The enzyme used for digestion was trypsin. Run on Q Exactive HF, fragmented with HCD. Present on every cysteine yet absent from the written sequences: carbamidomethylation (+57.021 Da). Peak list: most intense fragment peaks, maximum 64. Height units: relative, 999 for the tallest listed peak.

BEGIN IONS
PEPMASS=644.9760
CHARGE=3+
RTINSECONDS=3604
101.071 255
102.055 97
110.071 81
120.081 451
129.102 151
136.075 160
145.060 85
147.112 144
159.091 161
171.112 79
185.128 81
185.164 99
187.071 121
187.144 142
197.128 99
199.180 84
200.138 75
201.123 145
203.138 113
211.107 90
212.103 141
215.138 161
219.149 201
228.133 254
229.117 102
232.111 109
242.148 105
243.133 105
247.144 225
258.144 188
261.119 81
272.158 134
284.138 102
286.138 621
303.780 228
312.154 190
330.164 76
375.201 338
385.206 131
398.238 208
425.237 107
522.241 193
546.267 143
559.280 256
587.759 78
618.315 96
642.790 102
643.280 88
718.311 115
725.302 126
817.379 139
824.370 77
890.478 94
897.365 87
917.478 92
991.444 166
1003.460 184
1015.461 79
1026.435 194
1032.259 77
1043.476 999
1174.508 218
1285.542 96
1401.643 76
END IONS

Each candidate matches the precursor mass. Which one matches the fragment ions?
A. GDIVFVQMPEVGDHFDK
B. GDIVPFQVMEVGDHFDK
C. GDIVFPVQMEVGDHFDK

A, namely GDIVFVQMPEVGDHFDK.

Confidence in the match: 0.99
Fragment matches:
101.071,Imm-Q
102.055,Imm-E
110.071,Imm-H
120.081,Imm-F
129.102,y1-18
145.060,a2
147.112,y1
200.138,internal-VQ-28
201.123,internal-DI-28
219.149,internal-VF-28
228.133,internal-VQ
229.117,internal-DI
247.144,internal-VF
258.144,a3
286.138,b3
375.201,internal-FVQ
385.206,b4
522.241,y9(2+)
546.267,y4
587.759,y10(2+)
642.790,y11-18(2+)
643.280,y5-18
718.311,y6
817.379,y7
1043.476,y9
1174.508,y10
1285.542,y11-17
1401.643,y12